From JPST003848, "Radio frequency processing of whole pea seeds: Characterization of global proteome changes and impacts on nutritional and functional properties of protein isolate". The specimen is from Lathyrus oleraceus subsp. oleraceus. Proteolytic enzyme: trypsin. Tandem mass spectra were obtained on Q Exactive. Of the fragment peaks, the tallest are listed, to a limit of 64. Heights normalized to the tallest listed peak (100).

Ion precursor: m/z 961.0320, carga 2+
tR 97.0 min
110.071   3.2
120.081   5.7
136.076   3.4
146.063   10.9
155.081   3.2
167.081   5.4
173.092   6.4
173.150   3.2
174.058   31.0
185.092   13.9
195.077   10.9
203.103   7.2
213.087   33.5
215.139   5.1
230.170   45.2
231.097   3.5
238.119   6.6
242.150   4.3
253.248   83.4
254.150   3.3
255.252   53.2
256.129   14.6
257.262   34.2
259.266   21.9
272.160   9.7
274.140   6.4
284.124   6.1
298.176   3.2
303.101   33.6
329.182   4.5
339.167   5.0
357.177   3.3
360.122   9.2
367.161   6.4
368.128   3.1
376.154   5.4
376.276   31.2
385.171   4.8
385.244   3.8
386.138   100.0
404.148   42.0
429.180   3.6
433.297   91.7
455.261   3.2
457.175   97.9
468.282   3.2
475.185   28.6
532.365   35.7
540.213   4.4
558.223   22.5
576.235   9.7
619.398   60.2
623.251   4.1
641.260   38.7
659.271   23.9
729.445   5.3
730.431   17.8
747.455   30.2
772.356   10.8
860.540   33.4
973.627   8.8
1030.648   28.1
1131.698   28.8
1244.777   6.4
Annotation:
m/z 376.276: y1
m/z 433.297: y2
m/z 532.365: y3
m/z 619.398: y4
m/z 747.455: y5
m/z 860.540: y6
m/z 973.627: y7
m/z 1030.648: y8
m/z 1131.698: y9
m/z 1244.777: y10
m/z 174.058: b1
m/z 303.101: b2
m/z 404.148: b3
m/z 475.185: b4
m/z 576.235: b5
m/z 729.445: y5-18
m/z 730.431: y5-17
m/z 386.138: b3-18
m/z 457.175: b4-18
m/z 558.223: b5-18
m/z 659.271: b6-18
m/z 772.356: b7-18
m/z 146.063: a1
m/z 376.154: a3
m/z 155.081: internal TA-18
m/z 173.092: internal TA
m/z 185.092: internal TT-18
m/z 203.103: internal TT
m/z 213.087: internal ET-18
m/z 215.139: internal TL
m/z 231.097: internal ET
m/z 242.150: internal LQ
m/z 254.150: internal LTG-18
m/z 256.129: internal TAT-18
m/z 272.160: internal LTG
m/z 274.140: internal TAT
m/z 329.182: internal LQS
m/z 385.244: internal LTGL
m/z 230.170: intact tag
Peptide: (ac)-METATTLTGLLQSVGK(tmt)
Estimated confidence: almost certain
Could also be: none in contention
Formula: C80[13C]4H146N19[15N]O28S
Precursor error: +2.8 ppm
Matched intensity: 74%
Bond coverage: 15 of 15
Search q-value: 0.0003
Organism: Pisum sativum